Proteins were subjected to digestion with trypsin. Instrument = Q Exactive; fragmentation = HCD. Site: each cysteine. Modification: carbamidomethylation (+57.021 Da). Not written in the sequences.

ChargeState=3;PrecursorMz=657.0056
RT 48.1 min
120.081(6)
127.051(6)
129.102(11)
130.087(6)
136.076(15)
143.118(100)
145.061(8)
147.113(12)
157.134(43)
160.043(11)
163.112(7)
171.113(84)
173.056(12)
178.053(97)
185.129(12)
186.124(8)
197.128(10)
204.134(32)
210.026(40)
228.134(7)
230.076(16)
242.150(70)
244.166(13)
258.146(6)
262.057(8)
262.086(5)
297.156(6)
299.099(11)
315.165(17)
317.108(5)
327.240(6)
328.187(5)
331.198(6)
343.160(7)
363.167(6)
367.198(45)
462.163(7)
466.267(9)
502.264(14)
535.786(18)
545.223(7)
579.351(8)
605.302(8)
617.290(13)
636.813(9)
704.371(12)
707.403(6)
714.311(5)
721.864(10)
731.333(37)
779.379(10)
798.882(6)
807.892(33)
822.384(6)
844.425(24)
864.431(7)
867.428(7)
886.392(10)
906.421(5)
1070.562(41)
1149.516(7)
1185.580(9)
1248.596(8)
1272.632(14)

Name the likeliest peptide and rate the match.
GIAIGN(deam)GLSDPEHQLVYGK, probability 98%

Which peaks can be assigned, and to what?
129.102 = y1-H2O, 130.087 = y1-NH3, 136.076 = immonium Y, 143.118 = a2, 145.061 = GN(deam)-CO internal, 147.113 = y1, 157.134 = IA-CO internal, 171.113 = b2, 173.056 = GN(deam) internal, 185.129 = IA internal, 186.124 = y2-H2O, 204.134 = y2, 230.076 = GN(deam)G internal, 242.150 = b3, 258.146 = GLS internal, 343.160 = IGN(deam)G internal, 367.198 = y3, 466.267 = y4, 535.786 = y9 2+, 579.351 = y5, 605.302 = PEHQL internal, 636.813 = y11 2+, 704.371 = PEHQLV internal, 707.403 = y6, 721.864 = y13 2+, 779.379 = y14 2+, 798.882 = y15-H2O 2+, 807.892 = y15 2+, 864.431 = y16 2+, 1070.562 = y9, 1185.580 = y10, 1272.632 = y11

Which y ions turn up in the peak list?
y1, y2, y3, y4, y5, y6, y9, y10, y11, y13, y14, y15 and y16.

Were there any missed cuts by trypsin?
No missed cleavages.

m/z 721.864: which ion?
The peak at m/z 721.864 belongs to y13 2+, i.e. the last 13 residues (GLSDPEHQLVYGK), charge 2+.